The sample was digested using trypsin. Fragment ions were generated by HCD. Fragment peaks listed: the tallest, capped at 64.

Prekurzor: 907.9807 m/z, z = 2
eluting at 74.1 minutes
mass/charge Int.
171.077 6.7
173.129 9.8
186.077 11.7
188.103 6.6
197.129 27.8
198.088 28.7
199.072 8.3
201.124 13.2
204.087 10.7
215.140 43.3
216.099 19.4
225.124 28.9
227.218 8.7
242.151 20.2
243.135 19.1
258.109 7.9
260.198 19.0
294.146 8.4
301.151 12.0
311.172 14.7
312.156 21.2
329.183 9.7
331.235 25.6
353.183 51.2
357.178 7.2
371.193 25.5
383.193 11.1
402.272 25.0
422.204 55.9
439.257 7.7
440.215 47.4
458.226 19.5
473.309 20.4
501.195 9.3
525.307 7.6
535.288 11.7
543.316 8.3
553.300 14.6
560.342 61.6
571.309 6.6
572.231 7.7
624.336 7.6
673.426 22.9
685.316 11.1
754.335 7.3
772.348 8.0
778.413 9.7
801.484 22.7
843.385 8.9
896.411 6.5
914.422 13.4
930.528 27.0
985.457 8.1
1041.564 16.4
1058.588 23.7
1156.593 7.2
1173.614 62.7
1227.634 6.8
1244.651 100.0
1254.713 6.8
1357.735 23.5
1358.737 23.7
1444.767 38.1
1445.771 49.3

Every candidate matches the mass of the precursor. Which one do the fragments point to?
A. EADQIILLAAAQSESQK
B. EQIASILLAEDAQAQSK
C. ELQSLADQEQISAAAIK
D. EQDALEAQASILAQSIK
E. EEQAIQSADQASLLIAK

The answer is C, ELQSLADQEQISAAAIK. Per candidate, the matched b and y ions number 0 for A, 4 for B, 17 for C, 2 for D and 1 for E.

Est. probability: 0.99
Identified fragments:
173.129  int SL-CO
188.103  int QS-CO
198.088  int QS-H2O
201.124  int SL
215.140  a2
216.099  int QS
225.124  b2-H2O
242.151  int LQ
243.135  b2
258.109  int QE
260.198  y2
301.151  int SAAA
311.172  int LQS-H2O
329.183  int LQS
331.235  y3
353.183  b3-H2O
371.193  b3
402.272  y4
440.215  b4-H2O
458.226  b4
473.309  y5
501.195  int DQEQ
543.316  y6-NH3
553.300  b5-H2O
560.342  y6
571.309  b5
624.336  b6-H2O
673.426  y7
801.484  y8
930.528  y9
1041.564  y10-NH3
1058.588  y10
1156.593  y11-NH3
1173.614  y11
1227.634  y12-NH3
1244.651  y12
1357.735  y13
1358.737  y13 isotope
1444.767  y14
1445.771  y14 isotope